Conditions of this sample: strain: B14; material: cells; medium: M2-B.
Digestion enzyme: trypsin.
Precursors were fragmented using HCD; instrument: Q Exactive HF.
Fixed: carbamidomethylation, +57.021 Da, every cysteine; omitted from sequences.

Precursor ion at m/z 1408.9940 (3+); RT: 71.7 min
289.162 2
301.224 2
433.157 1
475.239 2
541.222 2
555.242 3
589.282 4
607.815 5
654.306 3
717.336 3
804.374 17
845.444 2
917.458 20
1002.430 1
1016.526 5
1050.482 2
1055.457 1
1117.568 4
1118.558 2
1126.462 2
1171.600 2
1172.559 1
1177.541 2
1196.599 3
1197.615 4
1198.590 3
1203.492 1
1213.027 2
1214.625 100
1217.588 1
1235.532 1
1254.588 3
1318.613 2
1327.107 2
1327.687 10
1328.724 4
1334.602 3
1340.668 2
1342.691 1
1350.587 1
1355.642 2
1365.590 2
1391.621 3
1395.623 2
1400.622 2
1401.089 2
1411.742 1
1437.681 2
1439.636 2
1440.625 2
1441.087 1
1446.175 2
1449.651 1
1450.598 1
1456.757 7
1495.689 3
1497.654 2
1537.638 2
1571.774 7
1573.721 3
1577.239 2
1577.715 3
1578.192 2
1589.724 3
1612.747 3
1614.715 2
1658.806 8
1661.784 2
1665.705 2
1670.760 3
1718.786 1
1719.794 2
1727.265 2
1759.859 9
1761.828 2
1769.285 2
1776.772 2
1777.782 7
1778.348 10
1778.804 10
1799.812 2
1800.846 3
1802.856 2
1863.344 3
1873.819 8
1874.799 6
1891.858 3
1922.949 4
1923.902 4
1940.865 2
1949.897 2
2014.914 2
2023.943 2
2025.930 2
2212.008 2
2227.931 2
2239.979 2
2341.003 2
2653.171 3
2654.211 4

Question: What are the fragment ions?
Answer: [(289.16, "y2 +NR"), (475.24, "y3 +W"), (589.28, "y4 +N"), (717.34, "y5 +Q"), (804.37, "y6 +S"), (917.46, "y7 +L"), (1016.53, "y8 +V"), (1117.57, "y9 +T"), (1214.63, "y10 +P"), (607.82, "y10(2+)"), (1327.69, "y11 +I"), (1456.76, "y12 +E"), (1571.77, "y13 +D"), (1658.81, "y14 +S"), (1759.86, "y15 +T"), (1922.95, "y16 +Y"), (2023.94, "y17 +T"), (2212.01, "y19 +ST"), (1327.11, "y23(2+)"), (1446.18, "y25(2+) +TH"), (1495.69, "y26(2+) +V"), (1577.24, "y27(2+) +Y"), (1612.75, "y28(2+) +A"), (1727.27, "y30(2+) +ND"), (1235.53, "b12"), (1334.60, "b13 +V"), (2654.21, "b25"), (1449.65, "b27(2+) +DE"), (2025.93, "b37(2+)"), (1196.60, "y10-H2O"), (1197.62, "y10-NH3"), (1437.68, "y25-NH3(2+)"), (1661.78, "y29-NH3(2+)"), (1718.79, "y30-NH3(2+)"), (1769.29, "y31-NH3(2+)"), (541.22, "b6-NH3"), (654.31, "b7-NH3"), (1055.46, "b11-NH3"), (1318.61, "b25-H2O(2+)"), (1440.63, "b27-H2O(2+)"), (1497.65, "b28-NH3(2+)"), (433.16, "internal TSDE")]

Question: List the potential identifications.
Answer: VTENGGITNDAYVTHPESQSTTYTSDEIPTVLSQNWNR 99%

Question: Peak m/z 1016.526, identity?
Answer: The ion y8 gives the peak at m/z 1016.526; it corresponds to the last 8 residues (VLSQNWNR), charge 1+.

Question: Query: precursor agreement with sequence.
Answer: Calculation gives m/z 1408.9913, hence an error of +1.9 ppm.

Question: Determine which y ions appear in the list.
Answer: y2, y3, y4, y5, y6, y7, y8, y9, y10, y11, y12, y13, y14, y15, y16, y17, y19, y23, y25, y26, y27, y28 and y30.